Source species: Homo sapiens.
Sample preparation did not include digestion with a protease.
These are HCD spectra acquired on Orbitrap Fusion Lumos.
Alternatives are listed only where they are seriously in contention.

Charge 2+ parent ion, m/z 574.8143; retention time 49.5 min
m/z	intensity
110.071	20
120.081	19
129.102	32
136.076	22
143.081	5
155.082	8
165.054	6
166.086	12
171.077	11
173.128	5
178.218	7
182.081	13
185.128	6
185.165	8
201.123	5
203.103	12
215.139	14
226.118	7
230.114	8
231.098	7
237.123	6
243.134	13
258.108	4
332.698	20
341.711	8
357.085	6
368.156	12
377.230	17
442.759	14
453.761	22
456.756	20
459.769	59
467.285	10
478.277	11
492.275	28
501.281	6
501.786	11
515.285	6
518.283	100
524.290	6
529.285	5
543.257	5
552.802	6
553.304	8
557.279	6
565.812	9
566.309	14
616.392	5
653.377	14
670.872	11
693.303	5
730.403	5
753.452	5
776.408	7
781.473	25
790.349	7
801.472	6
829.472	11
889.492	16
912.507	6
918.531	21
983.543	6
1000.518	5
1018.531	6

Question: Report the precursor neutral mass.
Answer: (m/z − 1.00728) × 2 = 1147.614 Da.

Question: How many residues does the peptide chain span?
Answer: 9 amino acid residues.

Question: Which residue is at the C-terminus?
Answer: F = phenylalanine.

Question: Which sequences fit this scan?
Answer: TEHKRFLAF
Assignment confidence: 99%
Alternatives: none

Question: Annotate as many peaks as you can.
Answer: Imm-H at 110.07; Imm-F at 120.08; y1 at 166.09; a2 at 203.10; b2 at 231.10; y2 at 237.12; b3 at 368.16; b7 2+ at 456.76; y7 2+ at 459.77; b8 2+ at 492.28; y8-H2O 2+ at 515.29; y8 2+ at 524.29; prec-H2O 2+ at 565.81; y5 at 653.38; y6 at 781.47; b7 at 912.51; y7 at 918.53; b8 at 983.54

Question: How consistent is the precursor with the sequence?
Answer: Calculated m/z 574.8142 implies an error of +0.2 ppm.

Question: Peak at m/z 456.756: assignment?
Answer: Peak at m/z 456.756, assigned b7 2+: the first 7 residues (TEHKRFL), charge 2+.

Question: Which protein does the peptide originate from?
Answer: RWD domain-containing protein 3 (RWDD3, Q9Y3V2), residues 226 to 234.

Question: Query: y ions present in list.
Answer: y1, y2, y5, y6, y7 and y8.